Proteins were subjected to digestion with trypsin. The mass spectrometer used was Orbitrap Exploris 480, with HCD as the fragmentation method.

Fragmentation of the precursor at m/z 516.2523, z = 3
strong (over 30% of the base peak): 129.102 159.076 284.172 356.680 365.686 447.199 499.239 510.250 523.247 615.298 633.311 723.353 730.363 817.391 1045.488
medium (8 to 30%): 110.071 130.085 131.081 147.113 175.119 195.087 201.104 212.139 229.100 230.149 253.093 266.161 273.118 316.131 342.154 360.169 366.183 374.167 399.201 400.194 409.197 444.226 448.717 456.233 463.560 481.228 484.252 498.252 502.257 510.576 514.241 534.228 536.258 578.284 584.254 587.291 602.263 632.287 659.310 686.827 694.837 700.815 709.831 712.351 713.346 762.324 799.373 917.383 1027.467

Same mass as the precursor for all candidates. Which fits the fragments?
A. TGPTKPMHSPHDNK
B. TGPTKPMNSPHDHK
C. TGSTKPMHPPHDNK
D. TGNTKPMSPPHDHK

(D)

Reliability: 99%
Annotation:
* 147.113 = y1
* 284.172 = y2
* 399.201 = y3
* 536.258 = y4
* 633.311 = y5
* 1045.488 = y9
* 523.247 = y9(2+)
* 587.291 = y10(2+)
* 694.837 = y12(2+)
* 463.560 = y12(3+)
* 723.353 = y13(2+)
* 159.076 = b2
* 273.118 = b3
* 374.167 = b4
* 502.257 = b5
* 730.363 = b7
* 365.686 = b7(2+)
* 817.391 = b8
* 409.197 = b8(2+)
* 632.287 = b12(2+)
* 700.815 = b13(2+)
* 129.102 = y1-H2O
* 130.085 = y1-NH3
* 266.161 = y2-H2O
* 615.298 = y5-H2O
* 713.346 = y6-NH3
* 1027.467 = y9-H2O
* 514.241 = y9-H2O(2+)
* 578.284 = y10-H2O(2+)
* 484.252 = b5-H2O
* 712.351 = b7-H2O
* 356.680 = b7-H2O(2+)
* 799.373 = b8-H2O
* 400.194 = b8-H2O(2+)
* 448.717 = b9-H2O(2+)
* 131.081 = a2
* 510.250 = p-H2O(3+)
* 510.576 = p-NH3(3+)
* 201.104 = int PM-CO
* 212.139 = int TK-H2O
* 229.100 = int PM
* 230.149 = int TK
* 253.093 = int HD
* 316.131 = int PMS
* 444.226 = int KPMS
* 447.199 = int PPHD
* 584.254 = int PPHDH
* 110.071 = imm H